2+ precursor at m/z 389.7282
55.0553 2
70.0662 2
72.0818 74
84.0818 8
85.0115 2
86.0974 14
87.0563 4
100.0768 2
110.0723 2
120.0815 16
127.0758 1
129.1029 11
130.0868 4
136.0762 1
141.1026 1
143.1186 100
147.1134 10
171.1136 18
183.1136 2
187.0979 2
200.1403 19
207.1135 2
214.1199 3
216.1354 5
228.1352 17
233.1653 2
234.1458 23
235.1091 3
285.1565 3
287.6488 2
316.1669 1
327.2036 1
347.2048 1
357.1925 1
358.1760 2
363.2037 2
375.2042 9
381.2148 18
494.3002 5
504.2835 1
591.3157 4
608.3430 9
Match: AVNLFSK
Estimated confidence: 0.99
Formula: C36H59N9O10
Calculated monoisotopic mass: 777.4385 Da
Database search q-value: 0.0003
Precursor neutral mass: 777.442 Da
Order taken from the database: A1-V2
Identified fragments: 72.0818 imm. V, 84.0818 imm. K-NH3, 86.0974 imm. L/I, 87.0563 imm. N, 120.0815 imm. F, 129.1029 y1-H2O, 130.0868 y1-NH3, 143.1186 a2, 147.1134 y1, 171.1136 b2, 200.1403 NL-CO internal, 207.1135 FS-CO internal, 214.1199 VN internal, 216.1354 y2-H2O, 228.1352 NL internal, 234.1458 y2, 235.1091 FS internal, 285.1565 b3, 327.2036 VNL internal, 363.2037 y3-H2O, 375.2042 NLF internal, 381.2148 y3, 494.3002 y4, 591.3157 y5-NH3, 608.3430 y5

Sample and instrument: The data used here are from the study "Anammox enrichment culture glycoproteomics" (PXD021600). Species in the dataset: Candidatus Kuenenia stuttgartensis and Candidatus Brocadia sapporoensis. Recorded for this sample: material: enrichment culture biomass. Digestion of the proteins employed trypsin. Run on Q Exactive, fragmented with HCD.